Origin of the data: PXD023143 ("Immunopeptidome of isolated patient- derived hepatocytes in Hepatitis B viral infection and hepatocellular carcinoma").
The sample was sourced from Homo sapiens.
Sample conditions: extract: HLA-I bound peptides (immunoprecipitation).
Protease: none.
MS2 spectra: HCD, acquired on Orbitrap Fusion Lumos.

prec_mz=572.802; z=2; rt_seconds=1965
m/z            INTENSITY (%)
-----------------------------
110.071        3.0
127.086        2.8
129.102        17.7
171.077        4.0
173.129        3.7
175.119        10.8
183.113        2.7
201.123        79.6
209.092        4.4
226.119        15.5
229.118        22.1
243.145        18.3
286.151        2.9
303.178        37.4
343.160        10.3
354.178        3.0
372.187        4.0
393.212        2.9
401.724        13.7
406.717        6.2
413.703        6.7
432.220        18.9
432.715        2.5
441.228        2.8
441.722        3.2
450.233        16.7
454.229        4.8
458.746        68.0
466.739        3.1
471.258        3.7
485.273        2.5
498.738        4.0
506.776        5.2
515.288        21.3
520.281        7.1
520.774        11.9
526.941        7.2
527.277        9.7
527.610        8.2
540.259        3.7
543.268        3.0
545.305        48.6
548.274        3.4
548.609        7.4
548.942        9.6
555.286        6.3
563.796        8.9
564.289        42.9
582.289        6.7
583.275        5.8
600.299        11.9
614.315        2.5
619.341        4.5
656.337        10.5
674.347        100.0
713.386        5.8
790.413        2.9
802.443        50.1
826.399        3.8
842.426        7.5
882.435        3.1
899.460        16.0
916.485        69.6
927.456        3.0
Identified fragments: {"y1+": 175.119, "y2+": 303.178, "y3+": 432.220, "y4+": 545.305, "y5+": 674.347, "y6+": 802.443, "y6++": 401.724, "y7+": 916.485, "y7++": 458.746, "y8++": 515.288, "b2+": 229.118, "b3+": 343.160, "b4+": 471.258, "b5+": 600.299, "b6+": 713.386, "b7+": 842.426, "y2-NH3+": 286.151, "y5-H2O+": 656.337, "y6-NH3++": 393.212, "y7-NH3+": 899.460, "y7-NH3++": 450.233, "y8-NH3++": 506.776, "b4-NH3+": 454.229, "b5-H2O+": 582.289, "b5-NH3+": 583.275, "a2+": 201.123, "precursor-H2O++": 563.796, "precursor-NH3++": 564.289, "internal-NK": 243.145, "internal-NKE-H2O": 354.178, "internal-NKE": 372.187, "internal-INKE": 485.273}
Best match: DINKEIEQR (very high)
Mods: none; Formula: C47H81N15O18; From protein: Desmoglein-2 (DSG2, Q14126); Precursor neutral mass: 1143.589 Da; Residues whose order the peaks leave open: none